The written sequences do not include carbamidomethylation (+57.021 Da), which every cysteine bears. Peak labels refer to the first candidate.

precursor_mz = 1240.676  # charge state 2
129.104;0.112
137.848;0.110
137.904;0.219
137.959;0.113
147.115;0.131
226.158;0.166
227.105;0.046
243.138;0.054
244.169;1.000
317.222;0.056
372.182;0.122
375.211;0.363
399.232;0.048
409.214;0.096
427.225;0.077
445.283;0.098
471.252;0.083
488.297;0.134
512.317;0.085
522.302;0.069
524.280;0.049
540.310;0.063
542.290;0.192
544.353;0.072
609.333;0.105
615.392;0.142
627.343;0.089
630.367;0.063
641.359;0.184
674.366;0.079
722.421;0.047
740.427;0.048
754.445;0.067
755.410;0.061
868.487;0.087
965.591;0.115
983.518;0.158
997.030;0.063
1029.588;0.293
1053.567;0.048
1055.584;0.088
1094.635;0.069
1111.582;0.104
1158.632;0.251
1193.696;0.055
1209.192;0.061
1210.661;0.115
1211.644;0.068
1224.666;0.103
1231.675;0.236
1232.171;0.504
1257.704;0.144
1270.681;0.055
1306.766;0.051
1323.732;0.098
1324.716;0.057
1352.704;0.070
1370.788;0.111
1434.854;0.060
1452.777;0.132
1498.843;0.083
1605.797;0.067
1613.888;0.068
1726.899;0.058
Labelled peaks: y2 at 244.169 | precursor-NH3^2 at 1232.171 | y3 at 375.211 | precursor-H2O^2 at 1231.675 | b5 at 542.290 | b6 at 641.359 | y2-H2O at 226.158 | y4 at 488.297 | y1 at 147.115 | b3 at 372.182 | b11 at 1210.661 | y1-H2O at 129.104 | b4 at 471.252 | y6 at 674.366 | b7 at 754.445 | b19^2 at 997.030 | y16 at 1726.899 | y12 at 1270.681 | b2 at 243.138 | b5-H2O at 524.280 | EVAV internal at 399.232 | b20^2 at 1053.567
Leading candidate: EIEVAVLGNERPEVSLAGEIMPK (prob. 99%)
PTMs: none | Theoretical neutral mass: 2479.2992 Da | From protein: D-alanine--D-alanine ligase (ddl, A0A1D2KKK7) | Observed mass: 2479.337 Da | Order taken from the database: E1-I2, G8-R11, P12-A17, G18-E19

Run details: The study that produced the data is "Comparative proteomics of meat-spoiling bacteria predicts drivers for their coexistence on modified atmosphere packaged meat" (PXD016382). The sample: material: bacterial cells; medium: meat simulation medium; time: exponential growth phase. Enzyme used for proteolysis: trypsin. The instrument in this experiment was Q Exactive HF-X; ions were fragmented by HCD.